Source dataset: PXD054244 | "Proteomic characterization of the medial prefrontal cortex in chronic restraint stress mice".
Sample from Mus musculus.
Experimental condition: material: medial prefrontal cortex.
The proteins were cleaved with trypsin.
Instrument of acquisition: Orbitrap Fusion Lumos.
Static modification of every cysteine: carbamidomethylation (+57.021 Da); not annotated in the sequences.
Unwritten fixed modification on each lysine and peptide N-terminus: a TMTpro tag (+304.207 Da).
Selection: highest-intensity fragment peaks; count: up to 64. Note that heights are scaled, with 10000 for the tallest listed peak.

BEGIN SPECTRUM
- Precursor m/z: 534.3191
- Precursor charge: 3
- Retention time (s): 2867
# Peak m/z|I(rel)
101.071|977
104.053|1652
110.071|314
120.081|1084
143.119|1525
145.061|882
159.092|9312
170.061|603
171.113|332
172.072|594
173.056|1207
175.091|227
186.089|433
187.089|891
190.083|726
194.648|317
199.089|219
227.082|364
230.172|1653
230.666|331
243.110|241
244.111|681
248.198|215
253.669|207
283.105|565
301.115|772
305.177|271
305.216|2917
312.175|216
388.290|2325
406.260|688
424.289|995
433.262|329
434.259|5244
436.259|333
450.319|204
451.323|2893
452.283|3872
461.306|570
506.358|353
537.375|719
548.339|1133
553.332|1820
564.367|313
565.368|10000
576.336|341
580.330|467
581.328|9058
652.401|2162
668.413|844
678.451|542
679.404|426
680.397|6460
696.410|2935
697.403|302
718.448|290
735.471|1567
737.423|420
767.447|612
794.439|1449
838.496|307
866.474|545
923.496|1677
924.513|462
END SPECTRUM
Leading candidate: EFVWGLNK (near certain, 99%)
Modified residues: only the fixed ones
Formula: C64[13C]14H119N13[15N]4O18
Mass error: +5.3 ppm
Share of listed intensity explained: 65%
Backbone bonds with an ion: 7 of 7
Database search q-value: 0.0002
Precursor neutral mass: 1599.935 Da
Order taken from the database: none
Assigned peaks: 451.323 (y1); 565.368 (y2); 678.451 (y3); 735.471 (y4); 434.259 (b1); 581.328 (b2); 680.397 (b3); 866.474 (b4); 923.496 (b5); 548.339 (y2-NH3); 718.448 (y4-NH3); 406.260 (a1); 553.332 (a2); 652.401 (a3); 143.119 (GL-CO internal); 171.113 (GL internal); 244.111 (WG internal); 120.081 (immonium F); 159.092 (immonium W); 305.216 (whole tag)